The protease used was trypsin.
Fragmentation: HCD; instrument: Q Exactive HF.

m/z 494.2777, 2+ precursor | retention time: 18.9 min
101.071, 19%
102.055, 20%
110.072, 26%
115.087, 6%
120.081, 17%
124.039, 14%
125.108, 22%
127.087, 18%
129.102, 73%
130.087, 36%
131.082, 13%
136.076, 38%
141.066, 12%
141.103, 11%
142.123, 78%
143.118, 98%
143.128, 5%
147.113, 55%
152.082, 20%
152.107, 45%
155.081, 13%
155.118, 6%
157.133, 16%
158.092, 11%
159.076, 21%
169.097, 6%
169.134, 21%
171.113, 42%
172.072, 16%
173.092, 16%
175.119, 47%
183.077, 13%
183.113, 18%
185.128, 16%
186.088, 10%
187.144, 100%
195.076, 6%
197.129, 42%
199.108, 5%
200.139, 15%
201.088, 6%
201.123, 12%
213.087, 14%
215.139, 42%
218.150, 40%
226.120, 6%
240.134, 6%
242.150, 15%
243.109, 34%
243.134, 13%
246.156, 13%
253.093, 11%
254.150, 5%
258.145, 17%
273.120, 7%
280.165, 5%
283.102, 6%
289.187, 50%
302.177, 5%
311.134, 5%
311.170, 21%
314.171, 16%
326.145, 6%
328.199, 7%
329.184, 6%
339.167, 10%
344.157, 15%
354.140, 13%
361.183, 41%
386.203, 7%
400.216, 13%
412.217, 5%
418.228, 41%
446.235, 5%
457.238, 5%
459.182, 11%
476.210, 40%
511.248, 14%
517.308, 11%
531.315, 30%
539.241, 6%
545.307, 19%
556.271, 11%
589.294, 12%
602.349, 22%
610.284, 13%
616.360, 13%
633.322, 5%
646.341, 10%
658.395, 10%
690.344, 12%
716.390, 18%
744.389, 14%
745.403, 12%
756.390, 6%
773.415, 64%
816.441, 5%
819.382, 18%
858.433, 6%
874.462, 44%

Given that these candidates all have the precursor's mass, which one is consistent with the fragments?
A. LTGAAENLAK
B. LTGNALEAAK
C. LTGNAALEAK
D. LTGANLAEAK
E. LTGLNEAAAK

Choose B, LTGNALEAAK. Count the b and y ions that match: 6 for A, 12 for B, 10 for C, 9 for D and 7 for E.

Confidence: 99%
Fragment annotation: Imm-E = 102.06, y1-H2O+ = 129.10, y1-NH3+ = 130.09, y1+ = 147.11, a2+ = 187.14, b2-H2O+ = 197.13, y2-H2O+ = 200.14, y2-NH3+ = 201.12, b2+ = 215.14, y2+ = 218.15, int. GNA = 243.11, b3-H2O+ = 254.15, int. TGN = 273.12, y3+ = 289.19, int. ALE = 314.17, int. TGNA = 344.16, b4+ = 386.20, y4-H2O+ = 400.22, y4+ = 418.23, b5+ = 457.24, y5+ = 531.32, y6+ = 602.35, y7+ = 716.39, y8-NH3+ = 756.39, y8+ = 773.42, y9+ = 874.46